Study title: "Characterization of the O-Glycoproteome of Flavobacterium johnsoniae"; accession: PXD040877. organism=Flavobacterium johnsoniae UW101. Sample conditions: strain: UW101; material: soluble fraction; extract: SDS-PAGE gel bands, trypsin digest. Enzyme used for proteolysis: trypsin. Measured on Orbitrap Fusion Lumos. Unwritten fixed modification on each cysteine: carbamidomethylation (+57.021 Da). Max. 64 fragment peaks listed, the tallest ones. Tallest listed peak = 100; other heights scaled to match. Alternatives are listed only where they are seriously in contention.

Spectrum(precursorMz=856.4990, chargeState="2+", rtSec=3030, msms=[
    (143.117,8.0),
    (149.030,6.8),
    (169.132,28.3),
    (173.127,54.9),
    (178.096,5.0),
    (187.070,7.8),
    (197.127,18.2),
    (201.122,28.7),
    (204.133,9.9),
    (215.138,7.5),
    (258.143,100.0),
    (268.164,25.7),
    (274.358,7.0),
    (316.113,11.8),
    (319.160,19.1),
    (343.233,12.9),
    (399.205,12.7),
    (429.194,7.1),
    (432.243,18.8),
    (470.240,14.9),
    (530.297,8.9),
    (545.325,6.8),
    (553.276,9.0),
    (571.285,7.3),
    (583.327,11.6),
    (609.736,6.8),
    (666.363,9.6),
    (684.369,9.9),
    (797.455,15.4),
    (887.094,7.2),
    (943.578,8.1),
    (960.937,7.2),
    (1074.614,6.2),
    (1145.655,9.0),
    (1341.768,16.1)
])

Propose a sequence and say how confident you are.
- TVGLPVAMATLLILN[Deamidated]GK | firm, 99%

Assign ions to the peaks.
- y2, 204.133
- y3, 319.160
- y4, 432.243
- y5, 545.325
- y9, 943.578
- y10, 1074.614
- y11, 1145.655
- y13, 1341.768
- b2, 201.122
- b3, 258.143
- a2, 173.127
- internal PV-CO, 169.132
- internal PV, 197.127
- internal TL, 215.138
- internal GLP, 268.164
- internal PVAM, 399.205
- internal PVAMA, 470.240
- internal PVAMAT, 571.285

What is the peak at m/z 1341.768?
The peak at m/z 1341.768 is the ion y13, which here means the last 13 residues (PVAMATLLILNGK), charge 1+.

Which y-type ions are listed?
y2, y3, y4, y5, y9, y10, y11 and y13.

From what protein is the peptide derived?
Saccharopine dehydrogenase (NADP(+), L-lysine-forming) (Fjoh_1364, A5FK66), residues 394 to 410.